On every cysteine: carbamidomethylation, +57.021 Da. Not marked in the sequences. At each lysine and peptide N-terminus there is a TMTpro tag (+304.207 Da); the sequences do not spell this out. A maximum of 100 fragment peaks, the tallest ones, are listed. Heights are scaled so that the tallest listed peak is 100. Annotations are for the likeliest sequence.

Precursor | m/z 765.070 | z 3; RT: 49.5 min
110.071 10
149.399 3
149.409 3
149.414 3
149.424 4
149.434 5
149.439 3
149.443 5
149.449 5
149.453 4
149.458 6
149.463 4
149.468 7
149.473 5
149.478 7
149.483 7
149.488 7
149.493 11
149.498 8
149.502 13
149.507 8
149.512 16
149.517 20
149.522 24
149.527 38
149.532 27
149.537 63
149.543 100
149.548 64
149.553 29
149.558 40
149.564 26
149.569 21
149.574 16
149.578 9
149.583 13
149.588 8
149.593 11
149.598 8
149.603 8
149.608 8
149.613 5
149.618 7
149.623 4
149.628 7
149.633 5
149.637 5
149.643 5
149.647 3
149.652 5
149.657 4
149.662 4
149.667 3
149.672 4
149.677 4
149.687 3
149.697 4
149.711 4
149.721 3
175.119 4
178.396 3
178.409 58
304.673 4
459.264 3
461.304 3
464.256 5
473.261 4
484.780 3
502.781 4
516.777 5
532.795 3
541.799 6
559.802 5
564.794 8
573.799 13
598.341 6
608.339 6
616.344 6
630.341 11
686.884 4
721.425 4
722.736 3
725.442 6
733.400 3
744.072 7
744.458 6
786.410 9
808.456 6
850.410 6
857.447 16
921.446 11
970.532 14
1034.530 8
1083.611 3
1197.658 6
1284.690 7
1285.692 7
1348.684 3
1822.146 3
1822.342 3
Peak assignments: 175.119 [y1+ +R], 850.410 [y8+], 921.446 [y9+ +A], 1034.530 [y10+ +I], 1348.684 [y13+ +SNI], 461.304 [b2+ +GV], 608.339 [b3+ +M(ox)], 721.425 [b4+ +I], 808.456 [b5+ +S], 473.261 [b6++ +H], 516.777 [b7++ +S], 573.799 [b8++ +N], 630.341 [b9++ +I], 686.884 [b10++ +I], 786.410 [y8-CH4SO+], 857.447 [y9-CH4SO+], 970.532 [y10-CH4SO+], 1083.611 [y11-CH4SO+], 1197.658 [y12-CH4SO+], 1284.690 [y13-CH4SO+], 744.458 [b5-CH4SO+], 464.256 [b6-H2O++], 564.794 [b8-H2O++], 110.071 [immonium H], 1285.692 [y13-CH4SO+ M+1]
Leading candidate: GVM(ox)ISHSNIIAGITGM(ox)AER
Match confidence: 0.90
Mods: oxidation on M3 and oxidation on M16
From protein: Fatty acid CoA ligase Acsl3 (ACSL3, O95573)
Species: Homo sapiens
Residues the ladder does not order: G1-V2, G12-E18

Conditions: Species sampled: Homo sapiens. Recorded for this sample: strain: HCT116; material: cell lysate; extract: soluble fraction after 48-58 °C heat gradient; multiplexed treatments: water control, O-acetyl-ADP-ribose, ADP-ribose, nicotinamide, NAD, AMP (1 mM each). The enzyme used for digestion was trypsin. Instrument: Orbitrap Fusion Lumos (fragmentation by HCD).